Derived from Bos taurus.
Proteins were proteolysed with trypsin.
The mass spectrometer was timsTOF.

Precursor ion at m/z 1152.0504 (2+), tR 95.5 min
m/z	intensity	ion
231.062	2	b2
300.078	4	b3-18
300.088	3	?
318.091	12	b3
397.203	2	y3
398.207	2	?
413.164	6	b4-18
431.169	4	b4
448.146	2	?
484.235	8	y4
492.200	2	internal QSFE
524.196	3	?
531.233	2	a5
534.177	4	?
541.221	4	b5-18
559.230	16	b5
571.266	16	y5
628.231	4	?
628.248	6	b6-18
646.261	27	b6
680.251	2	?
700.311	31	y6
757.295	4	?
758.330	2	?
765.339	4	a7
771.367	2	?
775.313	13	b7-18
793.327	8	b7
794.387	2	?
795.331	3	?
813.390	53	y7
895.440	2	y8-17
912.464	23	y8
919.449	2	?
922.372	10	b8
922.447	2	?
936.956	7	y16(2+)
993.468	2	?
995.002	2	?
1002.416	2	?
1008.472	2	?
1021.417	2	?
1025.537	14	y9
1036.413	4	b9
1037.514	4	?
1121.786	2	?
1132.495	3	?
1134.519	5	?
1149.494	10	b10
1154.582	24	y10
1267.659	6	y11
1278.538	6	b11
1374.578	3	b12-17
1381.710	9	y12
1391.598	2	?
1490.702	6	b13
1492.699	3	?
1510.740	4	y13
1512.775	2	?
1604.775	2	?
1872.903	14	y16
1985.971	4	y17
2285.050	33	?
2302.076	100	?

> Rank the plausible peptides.
#1 DDSLQSFENLELVLESSSYK: probable

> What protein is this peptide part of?
NLR family pyrin domain containing 14 (NLRP14, A0A3Q1LRH3), residues 503 to 522.

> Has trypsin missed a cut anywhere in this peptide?
It has none.

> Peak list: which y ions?
y3, y4, y5, y6, y7, y8, y9, y10, y11, y12, y13, y16 and y17.